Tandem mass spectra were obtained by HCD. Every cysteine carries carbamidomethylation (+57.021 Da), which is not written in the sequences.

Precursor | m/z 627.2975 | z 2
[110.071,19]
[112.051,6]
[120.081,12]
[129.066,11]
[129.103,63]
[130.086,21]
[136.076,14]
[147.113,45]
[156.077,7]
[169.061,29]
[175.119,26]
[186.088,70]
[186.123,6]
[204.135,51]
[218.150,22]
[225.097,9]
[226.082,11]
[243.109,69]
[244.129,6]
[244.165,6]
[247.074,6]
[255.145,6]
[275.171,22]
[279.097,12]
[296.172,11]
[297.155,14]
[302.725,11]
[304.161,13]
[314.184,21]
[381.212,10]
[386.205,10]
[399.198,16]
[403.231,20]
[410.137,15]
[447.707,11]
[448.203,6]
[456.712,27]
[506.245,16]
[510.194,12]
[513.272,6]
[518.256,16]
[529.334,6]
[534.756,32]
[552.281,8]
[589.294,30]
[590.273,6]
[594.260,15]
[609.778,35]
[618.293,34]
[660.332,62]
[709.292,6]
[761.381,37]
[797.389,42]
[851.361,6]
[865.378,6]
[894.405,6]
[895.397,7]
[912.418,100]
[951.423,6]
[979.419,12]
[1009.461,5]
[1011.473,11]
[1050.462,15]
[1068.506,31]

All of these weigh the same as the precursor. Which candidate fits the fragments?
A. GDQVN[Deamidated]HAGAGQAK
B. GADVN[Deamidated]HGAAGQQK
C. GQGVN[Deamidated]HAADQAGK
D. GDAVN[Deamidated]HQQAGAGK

(C)
The b and y ions that match come to 4 for A, 6 for B, 21 for C and 7 for D.

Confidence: 0.99
Peak labels: y1 = 147.113, y2 = 204.135, y3 = 275.171, y4 = 403.231, y5 = 518.256, y6 = 589.294, y7 = 660.332, y8 = 797.389, y8(2+) = 399.198, y9 = 912.418, y9(2+) = 456.712, y10 = 1011.473, y10(2+) = 506.245, y11 = 1068.506, y11(2+) = 534.756, b2 = 186.088, b3 = 243.109, b6 = 594.260, b9 = 851.361, b10 = 979.419, b11 = 1050.462, y1-H2O = 129.103, y1-NH3 = 130.086, y2-H2O = 186.123, y4-NH3 = 386.205, y9-H2O = 894.405, y9-NH3 = 895.397, y9-H2O(2+) = 447.707, y9-NH3(2+) = 448.203, y12-NH3(2+) = 590.273, b2-NH3 = 169.061, b3-H2O = 225.097, b3-NH3 = 226.082, a10 = 951.423, prec-H2O(2+) = 618.293, AG internal = 129.066, imm. H = 110.071